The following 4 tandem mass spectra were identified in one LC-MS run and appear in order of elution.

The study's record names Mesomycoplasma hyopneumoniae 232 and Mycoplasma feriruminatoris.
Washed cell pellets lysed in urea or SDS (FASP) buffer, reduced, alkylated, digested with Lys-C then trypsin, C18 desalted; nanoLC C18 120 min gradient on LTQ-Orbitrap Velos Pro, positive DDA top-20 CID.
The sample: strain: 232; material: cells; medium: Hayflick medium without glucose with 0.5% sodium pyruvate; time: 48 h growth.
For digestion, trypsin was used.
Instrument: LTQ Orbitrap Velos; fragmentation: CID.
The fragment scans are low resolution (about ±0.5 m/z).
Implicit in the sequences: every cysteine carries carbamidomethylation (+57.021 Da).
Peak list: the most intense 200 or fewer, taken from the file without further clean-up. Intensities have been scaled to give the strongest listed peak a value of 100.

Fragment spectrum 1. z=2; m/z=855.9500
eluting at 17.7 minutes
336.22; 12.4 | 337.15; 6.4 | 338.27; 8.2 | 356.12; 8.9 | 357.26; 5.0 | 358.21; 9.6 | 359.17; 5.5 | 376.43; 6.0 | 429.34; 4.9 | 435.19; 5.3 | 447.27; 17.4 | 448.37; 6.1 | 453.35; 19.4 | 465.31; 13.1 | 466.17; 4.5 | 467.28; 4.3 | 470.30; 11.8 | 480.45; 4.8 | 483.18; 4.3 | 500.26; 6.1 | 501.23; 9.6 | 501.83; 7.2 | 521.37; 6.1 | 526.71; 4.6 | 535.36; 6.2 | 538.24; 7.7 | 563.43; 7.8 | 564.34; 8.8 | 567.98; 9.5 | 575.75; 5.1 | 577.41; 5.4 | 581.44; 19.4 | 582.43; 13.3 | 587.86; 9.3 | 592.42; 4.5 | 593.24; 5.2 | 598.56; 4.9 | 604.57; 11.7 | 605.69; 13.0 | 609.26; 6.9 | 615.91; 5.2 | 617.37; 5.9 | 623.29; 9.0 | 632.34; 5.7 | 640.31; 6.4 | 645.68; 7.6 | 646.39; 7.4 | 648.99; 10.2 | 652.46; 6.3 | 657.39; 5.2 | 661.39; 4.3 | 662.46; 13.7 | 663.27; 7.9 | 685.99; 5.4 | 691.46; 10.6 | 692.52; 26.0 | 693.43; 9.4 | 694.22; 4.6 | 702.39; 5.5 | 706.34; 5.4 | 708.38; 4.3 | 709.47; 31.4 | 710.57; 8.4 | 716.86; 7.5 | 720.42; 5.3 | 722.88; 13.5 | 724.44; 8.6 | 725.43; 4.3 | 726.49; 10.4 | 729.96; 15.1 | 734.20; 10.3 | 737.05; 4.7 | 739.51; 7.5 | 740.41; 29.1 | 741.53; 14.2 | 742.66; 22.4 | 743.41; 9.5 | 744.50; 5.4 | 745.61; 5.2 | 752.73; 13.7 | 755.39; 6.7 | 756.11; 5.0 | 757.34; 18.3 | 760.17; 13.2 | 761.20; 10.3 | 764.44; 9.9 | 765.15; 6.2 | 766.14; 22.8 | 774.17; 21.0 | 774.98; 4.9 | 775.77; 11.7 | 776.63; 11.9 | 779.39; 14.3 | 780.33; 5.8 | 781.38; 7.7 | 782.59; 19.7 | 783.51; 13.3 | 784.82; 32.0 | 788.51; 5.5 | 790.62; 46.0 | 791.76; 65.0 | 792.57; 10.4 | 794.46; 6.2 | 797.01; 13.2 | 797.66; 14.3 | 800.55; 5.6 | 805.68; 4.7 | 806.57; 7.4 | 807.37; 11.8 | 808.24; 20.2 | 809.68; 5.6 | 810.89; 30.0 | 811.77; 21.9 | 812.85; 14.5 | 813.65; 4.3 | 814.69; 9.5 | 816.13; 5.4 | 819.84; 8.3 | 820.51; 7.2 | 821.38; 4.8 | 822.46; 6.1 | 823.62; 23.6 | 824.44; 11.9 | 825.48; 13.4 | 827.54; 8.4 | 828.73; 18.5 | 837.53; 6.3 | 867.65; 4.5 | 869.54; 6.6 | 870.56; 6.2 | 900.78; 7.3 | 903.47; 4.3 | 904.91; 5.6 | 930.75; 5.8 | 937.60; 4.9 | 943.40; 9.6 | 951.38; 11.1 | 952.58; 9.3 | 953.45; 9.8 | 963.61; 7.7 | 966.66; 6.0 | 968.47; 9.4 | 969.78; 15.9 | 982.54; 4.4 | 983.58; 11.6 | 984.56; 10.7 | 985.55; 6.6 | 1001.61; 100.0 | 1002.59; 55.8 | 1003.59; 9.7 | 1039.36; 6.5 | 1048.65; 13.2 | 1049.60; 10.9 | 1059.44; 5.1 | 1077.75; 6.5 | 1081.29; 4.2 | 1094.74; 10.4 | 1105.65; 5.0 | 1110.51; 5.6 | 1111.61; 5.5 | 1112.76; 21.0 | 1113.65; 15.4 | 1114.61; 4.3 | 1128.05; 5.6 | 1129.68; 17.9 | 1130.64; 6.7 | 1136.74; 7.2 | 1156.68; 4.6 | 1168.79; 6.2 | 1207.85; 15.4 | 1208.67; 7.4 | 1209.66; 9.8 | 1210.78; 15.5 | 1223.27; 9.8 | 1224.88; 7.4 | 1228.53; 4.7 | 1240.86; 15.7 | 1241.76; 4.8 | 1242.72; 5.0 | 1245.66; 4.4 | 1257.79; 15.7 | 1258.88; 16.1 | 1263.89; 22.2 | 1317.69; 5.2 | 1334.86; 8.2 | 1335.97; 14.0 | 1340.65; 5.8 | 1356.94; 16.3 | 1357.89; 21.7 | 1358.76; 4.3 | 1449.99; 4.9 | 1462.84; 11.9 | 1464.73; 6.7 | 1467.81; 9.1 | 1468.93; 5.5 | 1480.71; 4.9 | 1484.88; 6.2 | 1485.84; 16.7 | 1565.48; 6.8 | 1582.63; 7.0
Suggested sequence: KPQVQQPNQSQAQTK isolated at M+1
Confidence in the match: 0.99
Bonds covered: 11 of 14
Peak annotations: 336.22 is b(3)-H2O, 376.43 is y(3), 429.34 is y(4)-H2O, 447.27 is y(4), 448.37 is y(4)+i, 453.35 is b(4), 563.43 is b(5)-H2O, 564.34 is b(5)-NH3, 581.44 is b(5), 662.46 is y(6), 691.46 is b(6)-H2O, 692.52 is b(6)-NH3, 693.43 is b(6)-NH3+i, 709.47 is b(6), 710.57 is b(6)+i, 788.51 is b(7)-H2O, 790.62 is y(7), 791.76 is y(14)^2, 806.57 is b(7), 983.58 is y(9)-H2O, 1001.61 is y(9), 1002.59 is y(9)+i, 1048.65 is b(9), 1049.60 is b(9)+i, 1129.68 is y(10), 1130.64 is y(10)+i, 1245.66 is b(11)-H2O, 1257.79 is y(11), 1334.86 is b(12), 1462.84 is b(13), 1467.81 is y(13)-NH3, 1468.93 is y(13)-NH3+i, 1484.88 is y(13)

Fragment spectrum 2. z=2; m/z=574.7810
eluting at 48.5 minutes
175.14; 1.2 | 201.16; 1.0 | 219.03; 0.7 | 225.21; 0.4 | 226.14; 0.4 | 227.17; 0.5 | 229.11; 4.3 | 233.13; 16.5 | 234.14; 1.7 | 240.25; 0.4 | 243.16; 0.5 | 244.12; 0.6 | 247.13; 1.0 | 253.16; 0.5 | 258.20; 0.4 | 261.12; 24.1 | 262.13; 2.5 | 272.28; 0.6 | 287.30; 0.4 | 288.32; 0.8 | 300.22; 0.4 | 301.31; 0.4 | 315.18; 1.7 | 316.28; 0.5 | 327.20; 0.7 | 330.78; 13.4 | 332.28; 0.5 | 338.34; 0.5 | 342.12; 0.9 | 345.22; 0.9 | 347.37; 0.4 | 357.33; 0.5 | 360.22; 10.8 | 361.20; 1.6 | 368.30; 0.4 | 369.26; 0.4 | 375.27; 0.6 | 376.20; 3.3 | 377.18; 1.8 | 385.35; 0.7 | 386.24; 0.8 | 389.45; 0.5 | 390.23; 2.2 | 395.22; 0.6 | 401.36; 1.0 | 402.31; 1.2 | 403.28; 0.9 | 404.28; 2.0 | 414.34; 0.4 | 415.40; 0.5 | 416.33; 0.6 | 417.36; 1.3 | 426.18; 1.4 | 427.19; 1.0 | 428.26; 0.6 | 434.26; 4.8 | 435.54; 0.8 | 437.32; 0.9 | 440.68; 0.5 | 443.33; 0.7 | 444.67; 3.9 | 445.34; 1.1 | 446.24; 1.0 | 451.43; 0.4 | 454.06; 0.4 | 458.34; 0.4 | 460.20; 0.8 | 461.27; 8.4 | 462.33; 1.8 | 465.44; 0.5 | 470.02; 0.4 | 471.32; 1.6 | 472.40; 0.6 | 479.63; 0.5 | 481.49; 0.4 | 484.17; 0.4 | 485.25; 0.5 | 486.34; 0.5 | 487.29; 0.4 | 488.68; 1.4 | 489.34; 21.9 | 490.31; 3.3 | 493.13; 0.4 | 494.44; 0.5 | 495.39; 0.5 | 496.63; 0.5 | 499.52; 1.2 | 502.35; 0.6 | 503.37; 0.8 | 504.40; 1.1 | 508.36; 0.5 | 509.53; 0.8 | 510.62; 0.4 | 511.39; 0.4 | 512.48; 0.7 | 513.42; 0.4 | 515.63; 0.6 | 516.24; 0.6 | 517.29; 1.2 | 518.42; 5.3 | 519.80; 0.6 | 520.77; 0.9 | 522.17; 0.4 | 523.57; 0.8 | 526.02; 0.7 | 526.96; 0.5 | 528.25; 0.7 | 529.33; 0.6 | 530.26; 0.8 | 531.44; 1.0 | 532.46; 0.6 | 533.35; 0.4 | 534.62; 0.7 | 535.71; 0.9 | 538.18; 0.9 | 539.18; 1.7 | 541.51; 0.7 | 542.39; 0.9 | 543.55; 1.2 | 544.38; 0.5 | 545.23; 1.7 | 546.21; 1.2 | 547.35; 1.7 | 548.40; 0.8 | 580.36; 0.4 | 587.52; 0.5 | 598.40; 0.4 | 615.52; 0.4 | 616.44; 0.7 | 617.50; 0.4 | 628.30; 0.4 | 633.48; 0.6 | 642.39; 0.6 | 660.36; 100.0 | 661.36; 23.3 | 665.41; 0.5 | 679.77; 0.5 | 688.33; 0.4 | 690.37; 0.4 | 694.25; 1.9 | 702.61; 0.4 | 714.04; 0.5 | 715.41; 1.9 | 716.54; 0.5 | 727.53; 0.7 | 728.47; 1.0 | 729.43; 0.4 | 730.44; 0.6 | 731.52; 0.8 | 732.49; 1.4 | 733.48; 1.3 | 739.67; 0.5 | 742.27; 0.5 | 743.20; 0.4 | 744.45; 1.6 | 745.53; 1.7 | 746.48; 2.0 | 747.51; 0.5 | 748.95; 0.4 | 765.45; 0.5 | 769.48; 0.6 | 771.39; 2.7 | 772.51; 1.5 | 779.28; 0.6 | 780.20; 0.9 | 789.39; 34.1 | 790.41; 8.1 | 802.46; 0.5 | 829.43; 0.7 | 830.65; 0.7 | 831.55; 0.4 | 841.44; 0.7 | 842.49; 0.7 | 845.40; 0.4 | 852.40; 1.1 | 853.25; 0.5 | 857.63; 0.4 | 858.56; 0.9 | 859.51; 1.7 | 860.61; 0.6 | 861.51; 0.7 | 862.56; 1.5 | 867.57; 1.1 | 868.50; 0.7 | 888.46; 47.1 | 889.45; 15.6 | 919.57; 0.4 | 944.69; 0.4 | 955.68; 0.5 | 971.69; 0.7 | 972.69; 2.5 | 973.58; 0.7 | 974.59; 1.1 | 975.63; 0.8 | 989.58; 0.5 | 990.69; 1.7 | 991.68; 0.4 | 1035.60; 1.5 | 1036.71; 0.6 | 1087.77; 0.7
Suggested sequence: LFVEPEGSDR
Confidence in the match: 0.99
Precursor error: -3.0 ppm | Bonds covered: 5 of 9 | Termini: one end was not made by the enzyme
Peak annotations: 233.13 is a(2), 261.12 is b(2), 330.78 is y(6)^2, 360.22 is b(3) or y(3)-NH3, 434.26 is y(4), 444.67 is y(8)^2, 461.27 is a(4), 489.34 is b(4), 490.31 is b(4)+i, 518.42 is y(9)^2, 660.36 is y(6), 661.36 is y(6)+i, 771.39 is y(7)-H2O, 772.51 is y(7)-H2O+i, 789.39 is y(7), 790.41 is y(7)+i, 888.46 is y(8), 889.45 is y(8)+i

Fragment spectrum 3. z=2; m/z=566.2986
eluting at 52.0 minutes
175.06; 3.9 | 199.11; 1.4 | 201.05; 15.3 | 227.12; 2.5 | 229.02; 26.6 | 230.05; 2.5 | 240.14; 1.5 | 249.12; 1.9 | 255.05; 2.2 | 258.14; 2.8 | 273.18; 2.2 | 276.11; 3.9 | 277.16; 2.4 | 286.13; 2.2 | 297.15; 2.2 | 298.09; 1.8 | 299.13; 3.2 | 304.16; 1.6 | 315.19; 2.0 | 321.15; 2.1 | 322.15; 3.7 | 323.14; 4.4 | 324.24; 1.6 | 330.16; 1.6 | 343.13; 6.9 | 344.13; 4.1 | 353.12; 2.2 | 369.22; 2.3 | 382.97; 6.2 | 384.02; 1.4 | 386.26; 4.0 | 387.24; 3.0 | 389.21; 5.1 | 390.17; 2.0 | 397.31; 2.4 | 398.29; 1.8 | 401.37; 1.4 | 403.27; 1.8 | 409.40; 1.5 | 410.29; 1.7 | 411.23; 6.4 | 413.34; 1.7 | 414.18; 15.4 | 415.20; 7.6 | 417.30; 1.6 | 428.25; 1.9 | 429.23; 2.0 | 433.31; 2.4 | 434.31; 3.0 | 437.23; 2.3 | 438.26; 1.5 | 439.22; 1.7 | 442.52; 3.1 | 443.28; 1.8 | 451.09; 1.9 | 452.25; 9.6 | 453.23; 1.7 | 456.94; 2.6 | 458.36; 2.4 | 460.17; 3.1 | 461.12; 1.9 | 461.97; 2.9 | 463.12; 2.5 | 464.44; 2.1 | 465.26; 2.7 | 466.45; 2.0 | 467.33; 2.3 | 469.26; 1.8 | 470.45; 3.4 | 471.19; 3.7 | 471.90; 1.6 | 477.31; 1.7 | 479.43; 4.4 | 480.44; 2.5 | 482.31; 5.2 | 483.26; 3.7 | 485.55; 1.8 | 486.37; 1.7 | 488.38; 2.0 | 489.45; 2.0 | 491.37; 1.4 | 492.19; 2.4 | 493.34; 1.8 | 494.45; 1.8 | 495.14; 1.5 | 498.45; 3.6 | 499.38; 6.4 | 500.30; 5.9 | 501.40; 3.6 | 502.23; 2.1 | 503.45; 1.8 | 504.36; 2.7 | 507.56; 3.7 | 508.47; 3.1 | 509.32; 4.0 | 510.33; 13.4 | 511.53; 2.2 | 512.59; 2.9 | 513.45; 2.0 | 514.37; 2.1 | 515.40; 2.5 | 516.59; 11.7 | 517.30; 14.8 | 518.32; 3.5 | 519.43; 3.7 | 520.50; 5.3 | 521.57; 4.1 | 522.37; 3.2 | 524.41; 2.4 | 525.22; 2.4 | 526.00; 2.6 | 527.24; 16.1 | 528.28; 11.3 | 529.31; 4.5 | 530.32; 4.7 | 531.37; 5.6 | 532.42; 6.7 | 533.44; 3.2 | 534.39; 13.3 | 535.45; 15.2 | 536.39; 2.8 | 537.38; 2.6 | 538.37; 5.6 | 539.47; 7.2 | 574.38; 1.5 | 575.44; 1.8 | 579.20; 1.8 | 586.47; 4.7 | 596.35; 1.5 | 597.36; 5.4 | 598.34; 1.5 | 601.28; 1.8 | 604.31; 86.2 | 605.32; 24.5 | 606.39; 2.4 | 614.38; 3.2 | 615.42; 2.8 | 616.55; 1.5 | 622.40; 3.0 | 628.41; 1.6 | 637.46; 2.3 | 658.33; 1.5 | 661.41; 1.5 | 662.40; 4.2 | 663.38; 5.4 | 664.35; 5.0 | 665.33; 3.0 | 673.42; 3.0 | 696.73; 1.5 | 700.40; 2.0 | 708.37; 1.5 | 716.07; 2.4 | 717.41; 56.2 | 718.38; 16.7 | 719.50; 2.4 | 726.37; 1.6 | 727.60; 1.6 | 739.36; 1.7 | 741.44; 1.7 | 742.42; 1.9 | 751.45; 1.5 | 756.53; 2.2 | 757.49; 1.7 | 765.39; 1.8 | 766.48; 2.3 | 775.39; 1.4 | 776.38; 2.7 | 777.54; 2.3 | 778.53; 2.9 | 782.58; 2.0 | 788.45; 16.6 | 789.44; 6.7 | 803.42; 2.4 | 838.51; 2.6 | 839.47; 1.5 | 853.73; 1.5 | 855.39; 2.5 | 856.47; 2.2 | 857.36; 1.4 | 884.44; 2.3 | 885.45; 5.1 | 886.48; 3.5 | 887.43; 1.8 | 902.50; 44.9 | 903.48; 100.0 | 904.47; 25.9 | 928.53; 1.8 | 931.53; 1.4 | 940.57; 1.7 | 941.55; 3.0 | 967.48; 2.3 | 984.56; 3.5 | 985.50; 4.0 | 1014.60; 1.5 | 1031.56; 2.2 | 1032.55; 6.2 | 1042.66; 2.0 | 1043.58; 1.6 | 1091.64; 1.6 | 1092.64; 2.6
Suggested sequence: VEN[Deamidated]AISQLEK
Confidence in the match: 0.95
Precursor error: +0.6 ppm | Bonds covered: 9 of 9
Peak annotations: 201.05 is a(2), 229.02 is b(2), 258.14 is y(2)-H2O, 276.11 is y(2), 389.21 is y(3), 452.25 is y(8)^2, 510.33 is b(5)-H2O, 511.53 is b(5)-H2O+i, 516.59 is y(9)^2, 517.30 is y(4), 518.32 is y(4)+i, 528.28 is b(5), 529.31 is b(5)+i, 604.31 is y(5), 605.32 is y(5)+i, 717.41 is y(6), 718.38 is y(6)+i, 788.45 is y(7), 789.44 is y(7)+i, 885.45 is y(8)-H2O, 903.48 is y(8), 904.47 is y(8)+i, 967.48 is b(9)-H2O, 985.50 is b(9), 1032.55 is y(9)

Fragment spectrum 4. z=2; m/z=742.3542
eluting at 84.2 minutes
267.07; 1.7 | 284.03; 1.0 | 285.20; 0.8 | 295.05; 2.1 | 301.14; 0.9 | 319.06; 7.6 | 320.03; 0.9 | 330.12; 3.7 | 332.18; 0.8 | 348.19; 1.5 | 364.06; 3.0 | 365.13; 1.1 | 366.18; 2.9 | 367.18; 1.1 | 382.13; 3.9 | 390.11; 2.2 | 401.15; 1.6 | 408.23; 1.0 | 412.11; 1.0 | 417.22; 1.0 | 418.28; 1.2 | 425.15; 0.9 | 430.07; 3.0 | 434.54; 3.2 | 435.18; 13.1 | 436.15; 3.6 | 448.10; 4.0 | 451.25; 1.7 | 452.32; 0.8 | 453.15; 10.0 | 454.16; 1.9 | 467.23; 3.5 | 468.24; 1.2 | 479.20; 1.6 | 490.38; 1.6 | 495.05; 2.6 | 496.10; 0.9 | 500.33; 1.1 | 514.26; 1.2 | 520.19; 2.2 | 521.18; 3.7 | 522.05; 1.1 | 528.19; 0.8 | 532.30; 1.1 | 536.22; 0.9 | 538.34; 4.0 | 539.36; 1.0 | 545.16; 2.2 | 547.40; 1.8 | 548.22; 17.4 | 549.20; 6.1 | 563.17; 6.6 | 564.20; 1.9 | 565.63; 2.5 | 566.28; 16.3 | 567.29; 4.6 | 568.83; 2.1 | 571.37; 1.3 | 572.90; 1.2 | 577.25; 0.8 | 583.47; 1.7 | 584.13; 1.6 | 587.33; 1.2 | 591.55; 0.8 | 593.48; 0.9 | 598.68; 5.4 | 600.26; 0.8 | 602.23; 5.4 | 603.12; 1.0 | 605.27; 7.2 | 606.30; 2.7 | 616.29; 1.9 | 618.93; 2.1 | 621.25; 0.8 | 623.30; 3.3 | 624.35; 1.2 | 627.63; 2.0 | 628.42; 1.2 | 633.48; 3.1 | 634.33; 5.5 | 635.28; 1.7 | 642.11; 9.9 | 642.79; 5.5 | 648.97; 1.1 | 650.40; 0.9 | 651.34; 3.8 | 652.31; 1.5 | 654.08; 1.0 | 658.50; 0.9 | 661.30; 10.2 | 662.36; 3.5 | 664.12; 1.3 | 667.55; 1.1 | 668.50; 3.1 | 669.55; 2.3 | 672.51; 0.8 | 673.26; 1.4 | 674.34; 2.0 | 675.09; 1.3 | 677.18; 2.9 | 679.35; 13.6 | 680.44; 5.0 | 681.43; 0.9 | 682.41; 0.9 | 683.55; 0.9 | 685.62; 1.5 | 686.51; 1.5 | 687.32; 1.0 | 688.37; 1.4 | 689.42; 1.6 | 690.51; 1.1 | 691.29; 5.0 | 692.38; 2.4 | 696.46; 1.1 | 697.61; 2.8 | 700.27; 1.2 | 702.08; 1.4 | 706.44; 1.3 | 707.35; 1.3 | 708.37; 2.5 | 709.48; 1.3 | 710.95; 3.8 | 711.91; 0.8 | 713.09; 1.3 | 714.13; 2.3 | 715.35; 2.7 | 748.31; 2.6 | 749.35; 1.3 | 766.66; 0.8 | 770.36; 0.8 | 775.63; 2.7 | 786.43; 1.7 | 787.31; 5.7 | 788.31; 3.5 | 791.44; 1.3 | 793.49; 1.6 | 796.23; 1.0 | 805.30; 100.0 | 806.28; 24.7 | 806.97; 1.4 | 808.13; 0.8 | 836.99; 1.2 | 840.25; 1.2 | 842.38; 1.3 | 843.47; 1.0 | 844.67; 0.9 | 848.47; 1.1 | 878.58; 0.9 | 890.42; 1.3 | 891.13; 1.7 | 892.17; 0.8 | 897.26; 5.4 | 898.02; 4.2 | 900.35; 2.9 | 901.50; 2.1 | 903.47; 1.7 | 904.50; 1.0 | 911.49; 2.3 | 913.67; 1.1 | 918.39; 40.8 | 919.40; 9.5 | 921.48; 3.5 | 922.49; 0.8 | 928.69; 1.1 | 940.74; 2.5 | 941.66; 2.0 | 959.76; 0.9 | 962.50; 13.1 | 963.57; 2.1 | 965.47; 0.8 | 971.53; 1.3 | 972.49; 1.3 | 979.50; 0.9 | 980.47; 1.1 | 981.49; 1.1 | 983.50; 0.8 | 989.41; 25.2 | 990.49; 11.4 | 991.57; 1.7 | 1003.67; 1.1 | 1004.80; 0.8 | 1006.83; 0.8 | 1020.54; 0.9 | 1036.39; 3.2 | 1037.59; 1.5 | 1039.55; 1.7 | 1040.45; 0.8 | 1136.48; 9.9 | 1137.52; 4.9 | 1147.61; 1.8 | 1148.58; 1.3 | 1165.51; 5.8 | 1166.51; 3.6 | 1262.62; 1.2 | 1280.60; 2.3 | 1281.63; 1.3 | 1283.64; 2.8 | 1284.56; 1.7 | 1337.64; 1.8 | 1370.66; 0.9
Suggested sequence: ISFFALGGQDEN[Deamidated]GK
Confidence in the match: 0.98
Precursor error: -3.5 ppm | Bonds covered: 11 of 13
Peak annotations: 319.06 is y(3), 330.12 is b(3)-H2O, 448.10 is y(4), 467.23 is a(4), 538.34 is a(5), 545.16 is y(5)-H2O, 548.22 is b(5)-H2O, 549.20 is b(5)-H2O+i, 563.17 is y(5), 564.20 is y(5)+i, 566.28 is b(5), 567.29 is b(5)+i, 642.11 is y(12)^2, 651.34 is a(6), 661.30 is b(6)-H2O, 679.35 is b(6), 680.44 is b(6)+i, 691.29 is y(6), 692.38 is y(6)+i, 708.37 is a(7), 748.31 is y(7), 749.35 is y(7)+i, 787.31 is y(8)-H2O, 805.30 is y(8), 806.28 is y(8)+i, 900.35 is y(9)-H2O, 901.50 is y(9)-H2O+i, 918.39 is y(9), 919.40 is y(9)+i, 921.48 is b(9), 922.49 is b(9)+i, 989.41 is y(10), 990.49 is y(10)+i, 1036.39 is b(10), 1136.48 is y(11), 1165.51 is b(11), 1166.51 is b(11)+i, 1280.60 is b(12), 1281.63 is b(12)+i, 1283.64 is y(12), 1284.56 is y(12)+i